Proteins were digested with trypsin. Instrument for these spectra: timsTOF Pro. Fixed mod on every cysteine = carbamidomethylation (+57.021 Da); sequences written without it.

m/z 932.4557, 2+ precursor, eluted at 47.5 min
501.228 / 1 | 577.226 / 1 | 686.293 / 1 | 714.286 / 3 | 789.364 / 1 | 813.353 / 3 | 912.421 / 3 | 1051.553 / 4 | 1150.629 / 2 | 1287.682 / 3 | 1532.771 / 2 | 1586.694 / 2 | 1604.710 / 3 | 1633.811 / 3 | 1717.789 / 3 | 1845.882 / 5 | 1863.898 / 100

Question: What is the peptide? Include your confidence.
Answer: TETNMHVVSFAYSHIK
Match confidence: high, 99%

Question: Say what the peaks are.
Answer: 1863.898 is prec; 1051.553 is y9; 1717.789 is b15; 1633.811 is y14; 813.353 is b7; 714.286 is b6; 1604.710 is b14; 912.421 is b8; 1287.682 is y11; 1150.629 is y10; 1586.694 is b14-H2O; 1532.771 is y13; 686.293 is a6; 577.226 is b5

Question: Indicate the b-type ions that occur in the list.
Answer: b5, b6, b7, b8, b14 and b15.